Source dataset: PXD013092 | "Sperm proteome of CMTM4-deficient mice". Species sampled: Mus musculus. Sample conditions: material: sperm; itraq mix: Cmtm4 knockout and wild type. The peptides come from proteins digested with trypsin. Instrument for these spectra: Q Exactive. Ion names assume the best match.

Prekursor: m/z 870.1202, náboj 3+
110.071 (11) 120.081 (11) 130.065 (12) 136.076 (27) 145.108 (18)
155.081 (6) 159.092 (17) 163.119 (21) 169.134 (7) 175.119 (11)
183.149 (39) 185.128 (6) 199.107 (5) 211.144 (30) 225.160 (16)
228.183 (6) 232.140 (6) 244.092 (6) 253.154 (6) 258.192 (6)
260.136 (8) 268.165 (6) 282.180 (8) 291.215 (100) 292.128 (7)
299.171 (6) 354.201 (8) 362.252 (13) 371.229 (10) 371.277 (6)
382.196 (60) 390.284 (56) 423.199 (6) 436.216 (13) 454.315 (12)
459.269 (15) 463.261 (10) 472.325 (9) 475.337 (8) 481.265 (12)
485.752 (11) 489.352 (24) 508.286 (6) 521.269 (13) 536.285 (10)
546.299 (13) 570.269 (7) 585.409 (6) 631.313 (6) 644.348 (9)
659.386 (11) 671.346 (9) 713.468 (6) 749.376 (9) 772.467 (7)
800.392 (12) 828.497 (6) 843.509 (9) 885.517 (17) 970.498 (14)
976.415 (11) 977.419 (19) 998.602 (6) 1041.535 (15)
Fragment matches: Imm-Y at 136.076; cleaved tag at 145.108; b1 at 232.140; y1 at 291.215; AYG internal at 292.128; AVQ internal at 299.171; b3 at 459.269; y3 at 463.261; y8-NH3++ at 481.265; y4-CH4SO at 546.299; y5-CH4SO at 659.386; b5 at 671.346; y6-CH4SO at 772.467; b6 at 800.392; y7-CH4SO at 843.509; b8 at 970.498; b9 at 1041.535
Proposed peptide: [+144.1021]-SINPDEAVAYGAAVQAAILM[+15.9949]GDK[+144.1021]
P(correct): 0.90
Mods: an iTRAQ 4-plex tag on the N-terminus, oxidation on M20 and an iTRAQ 4-plex tag on K23 | Theoretical neutral mass: 2607.3458 Da | Error: -2.7 ppm | Share of listed intensity explained: 32% | Bond coverage: 8 of 22 | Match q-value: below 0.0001 | Precursor neutral mass: 2607.339 Da | Order not shown by the fragments: I2-N3, P4-D5, A7-V8, Y10-M20, G21-D22